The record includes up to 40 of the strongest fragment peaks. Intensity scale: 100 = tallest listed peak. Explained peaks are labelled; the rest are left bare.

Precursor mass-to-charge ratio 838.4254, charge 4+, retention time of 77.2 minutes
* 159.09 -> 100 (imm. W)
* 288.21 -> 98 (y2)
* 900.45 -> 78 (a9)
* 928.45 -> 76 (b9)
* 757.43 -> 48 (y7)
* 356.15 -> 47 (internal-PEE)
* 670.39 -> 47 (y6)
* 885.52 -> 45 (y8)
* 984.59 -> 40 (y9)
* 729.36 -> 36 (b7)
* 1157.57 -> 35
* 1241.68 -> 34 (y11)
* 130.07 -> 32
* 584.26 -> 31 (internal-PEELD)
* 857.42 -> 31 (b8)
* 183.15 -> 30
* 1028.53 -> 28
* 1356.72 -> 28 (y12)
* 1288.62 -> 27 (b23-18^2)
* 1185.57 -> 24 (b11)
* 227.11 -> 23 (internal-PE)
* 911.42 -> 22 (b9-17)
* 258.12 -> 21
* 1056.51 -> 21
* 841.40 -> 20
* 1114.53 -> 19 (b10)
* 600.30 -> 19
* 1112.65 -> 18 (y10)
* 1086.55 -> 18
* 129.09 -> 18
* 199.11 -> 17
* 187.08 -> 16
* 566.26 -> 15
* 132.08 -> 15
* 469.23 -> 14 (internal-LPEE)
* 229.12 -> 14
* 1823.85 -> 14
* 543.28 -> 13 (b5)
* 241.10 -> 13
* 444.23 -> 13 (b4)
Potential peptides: {"TGREVGEQAWAMPLPEELDEQVKSPVADLR": 0.99}
Mods: none
Formula: C145H232N40O49S
Monoisotopic mass: 3349.6613 Da
Error: +3.4 ppm
Explained intensity: 73%
Protein match: Probable cytosol aminopeptidase (pepA, Q8NNJ4)
Residues: 403-432
Organism: Corynebacterium glutamicum
Order taken from the database: T1-E4, G6-E7, M12-L18, P25-D28, L29-R30

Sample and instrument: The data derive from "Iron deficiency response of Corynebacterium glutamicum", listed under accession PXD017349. Material from Corynebacterium glutamicum ATCC 13032 was analysed. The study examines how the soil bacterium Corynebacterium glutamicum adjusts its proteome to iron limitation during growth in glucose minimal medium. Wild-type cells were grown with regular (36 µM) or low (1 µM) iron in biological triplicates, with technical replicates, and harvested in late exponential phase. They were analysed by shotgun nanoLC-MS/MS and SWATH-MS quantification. The sample: strain: ATCC 13032; genotype: wild type; material: cells; medium: glucose minimal medium; time: late exponential phase; treatment: regular iron; dose: 36 µM iron. The proteins underwent trypsin digestion. MS used: TripleTOF 6600.